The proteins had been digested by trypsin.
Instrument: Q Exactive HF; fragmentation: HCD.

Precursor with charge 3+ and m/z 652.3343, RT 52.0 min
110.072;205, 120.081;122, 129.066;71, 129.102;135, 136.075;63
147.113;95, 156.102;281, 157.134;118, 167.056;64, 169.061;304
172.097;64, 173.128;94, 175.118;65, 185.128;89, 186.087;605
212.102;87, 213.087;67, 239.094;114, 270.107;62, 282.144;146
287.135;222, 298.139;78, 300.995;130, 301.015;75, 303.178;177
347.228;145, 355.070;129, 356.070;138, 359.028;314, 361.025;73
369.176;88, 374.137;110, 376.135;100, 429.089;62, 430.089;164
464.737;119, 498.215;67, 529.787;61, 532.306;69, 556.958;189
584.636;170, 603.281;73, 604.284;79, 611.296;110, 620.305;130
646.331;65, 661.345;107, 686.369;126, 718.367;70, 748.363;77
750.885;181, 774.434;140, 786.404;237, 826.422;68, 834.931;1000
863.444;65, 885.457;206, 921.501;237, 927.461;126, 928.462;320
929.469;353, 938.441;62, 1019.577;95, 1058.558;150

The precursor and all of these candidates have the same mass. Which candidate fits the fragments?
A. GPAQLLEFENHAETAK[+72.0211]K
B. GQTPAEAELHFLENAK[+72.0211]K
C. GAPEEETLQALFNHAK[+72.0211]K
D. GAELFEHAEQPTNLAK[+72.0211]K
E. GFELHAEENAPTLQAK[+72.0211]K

B, GQTPAEAELHFLENAK[+72.0211]K.

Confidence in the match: 90%
Annotation: 110.072 [immonium H], 120.081 [immonium F], 129.102 [y1-H2O], 147.113 [y1], 169.061 [b2-NH3], 186.087 [b2], 270.107 [b3-NH3], 287.135 [b3], 298.139 [internal PAE], 347.228 [y2], 369.176 [internal PAEA], 498.215 [internal PAEAE], 529.787 [y8 2+], 532.306 [y4], 556.958 [y14 3+], 646.331 [precursor-H2O 3+], 661.345 [y5], 686.369 [y11 2+], 750.885 [y12 2+], 774.434 [y6], 786.404 [y13 2+], 826.422 [y14-NH3 2+], 834.931 [y14 2+], 885.457 [y15 2+], 921.501 [y7], 1058.558 [y8]